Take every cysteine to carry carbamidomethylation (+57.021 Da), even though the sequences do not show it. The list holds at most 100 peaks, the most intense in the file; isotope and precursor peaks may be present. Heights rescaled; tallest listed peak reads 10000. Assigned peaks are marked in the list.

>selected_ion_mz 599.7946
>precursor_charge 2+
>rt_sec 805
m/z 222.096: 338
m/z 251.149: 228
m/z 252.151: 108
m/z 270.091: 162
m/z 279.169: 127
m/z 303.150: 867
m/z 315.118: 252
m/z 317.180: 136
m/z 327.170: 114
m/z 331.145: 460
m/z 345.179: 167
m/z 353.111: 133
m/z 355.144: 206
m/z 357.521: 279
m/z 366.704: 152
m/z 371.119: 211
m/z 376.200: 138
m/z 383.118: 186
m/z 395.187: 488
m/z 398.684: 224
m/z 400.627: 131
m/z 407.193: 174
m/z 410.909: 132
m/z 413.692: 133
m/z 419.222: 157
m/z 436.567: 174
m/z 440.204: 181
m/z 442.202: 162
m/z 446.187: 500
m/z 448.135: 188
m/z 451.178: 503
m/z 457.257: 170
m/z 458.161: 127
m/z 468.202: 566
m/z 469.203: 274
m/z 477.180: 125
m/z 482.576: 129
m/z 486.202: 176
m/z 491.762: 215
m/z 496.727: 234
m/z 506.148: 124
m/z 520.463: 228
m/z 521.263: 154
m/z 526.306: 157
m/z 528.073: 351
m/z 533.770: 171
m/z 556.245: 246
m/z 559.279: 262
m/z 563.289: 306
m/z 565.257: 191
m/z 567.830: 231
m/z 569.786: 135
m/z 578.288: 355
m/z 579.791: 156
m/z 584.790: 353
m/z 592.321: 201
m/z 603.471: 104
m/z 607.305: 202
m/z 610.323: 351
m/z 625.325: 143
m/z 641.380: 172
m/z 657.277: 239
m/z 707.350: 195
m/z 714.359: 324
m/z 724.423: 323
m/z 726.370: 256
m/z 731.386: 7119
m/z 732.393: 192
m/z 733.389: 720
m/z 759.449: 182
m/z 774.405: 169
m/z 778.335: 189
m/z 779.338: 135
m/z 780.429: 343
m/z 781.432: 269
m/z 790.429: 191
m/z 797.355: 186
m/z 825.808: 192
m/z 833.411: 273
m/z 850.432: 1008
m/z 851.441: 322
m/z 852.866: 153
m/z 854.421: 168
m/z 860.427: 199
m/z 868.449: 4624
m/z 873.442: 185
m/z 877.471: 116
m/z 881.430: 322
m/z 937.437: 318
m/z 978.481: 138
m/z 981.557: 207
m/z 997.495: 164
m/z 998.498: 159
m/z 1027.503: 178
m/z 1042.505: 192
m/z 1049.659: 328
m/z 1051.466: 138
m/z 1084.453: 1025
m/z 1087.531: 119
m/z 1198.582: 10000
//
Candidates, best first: no confident match
Neutral mass: 1197.575 Da

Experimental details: The sample was obtained from Homo sapiens. The digesting enzyme was trypsin. Acquisition instrument: maXis.